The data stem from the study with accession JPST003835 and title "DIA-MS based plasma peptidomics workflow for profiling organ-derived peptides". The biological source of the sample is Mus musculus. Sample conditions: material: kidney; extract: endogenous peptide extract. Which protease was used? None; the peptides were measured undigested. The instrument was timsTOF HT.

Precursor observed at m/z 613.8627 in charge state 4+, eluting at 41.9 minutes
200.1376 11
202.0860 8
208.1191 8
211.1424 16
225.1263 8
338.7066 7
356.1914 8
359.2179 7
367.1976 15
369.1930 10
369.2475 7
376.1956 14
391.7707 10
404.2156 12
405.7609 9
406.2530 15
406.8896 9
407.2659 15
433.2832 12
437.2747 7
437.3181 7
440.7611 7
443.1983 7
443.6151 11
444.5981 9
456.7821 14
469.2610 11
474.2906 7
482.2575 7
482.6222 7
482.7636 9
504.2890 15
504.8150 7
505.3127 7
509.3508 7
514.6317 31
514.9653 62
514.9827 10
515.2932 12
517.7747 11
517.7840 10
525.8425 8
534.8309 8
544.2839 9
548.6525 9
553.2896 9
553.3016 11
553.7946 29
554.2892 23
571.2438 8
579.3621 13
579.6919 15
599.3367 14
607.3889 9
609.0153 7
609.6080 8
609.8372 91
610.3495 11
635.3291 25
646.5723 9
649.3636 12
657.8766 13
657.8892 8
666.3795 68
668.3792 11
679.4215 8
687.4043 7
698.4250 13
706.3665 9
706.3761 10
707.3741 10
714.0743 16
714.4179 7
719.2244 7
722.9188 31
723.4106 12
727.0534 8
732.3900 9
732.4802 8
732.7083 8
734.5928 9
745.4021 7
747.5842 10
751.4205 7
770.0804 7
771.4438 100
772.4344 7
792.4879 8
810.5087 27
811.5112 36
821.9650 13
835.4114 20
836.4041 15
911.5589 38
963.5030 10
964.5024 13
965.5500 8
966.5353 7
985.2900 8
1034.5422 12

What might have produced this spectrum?
LAKPLSSLTPLILAAKEAMKSNR
Posterior probability: 0.99

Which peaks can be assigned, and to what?
376.1956 y3; 504.2890 y4; 635.3291 y5; 706.3665 y6; 835.4114 y7; 963.5030 y8; 482.2575 y8(2+); 1034.5422 y9; 517.7747 y9(2+); 553.2896 y10(2+); 369.1930 y10(3+); 609.8372 y11(2+); 406.8896 y11(3+); 666.3795 y12(2+); 722.9188 y13(2+); 771.4438 y14(2+); 514.6317 y14(3+); 821.9650 y15(2+); 965.5500 y18(2+); 714.0743 y20(3+); 810.5087 b8; 405.7609 b8(2+); 911.5589 b9; 504.8150 b10(2+); 544.2839 y10-H2O(2+); 657.8766 y12-NH3(2+); 714.4179 y13-NH3(2+); 679.4215 b7-H2O; 792.4879 b8-H2O; 609.6080 precursor-NH3(4+); 200.1376 AK internal; 211.1424 PL internal; 369.2475 ILAA internal; 599.3367 PLSSLT internal; 505.3127 b10(2+)+i; 964.5024 y8+i

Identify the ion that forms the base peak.
The m/z 771.4438 peak is y14(2+), meaning the last 14 residues (PLILAAKEAMKSNR), charge 2+.

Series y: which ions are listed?
y3, y4, y5, y6, y7, y8, y9, y10, y11, y12, y13, y14, y15, y18 and y20.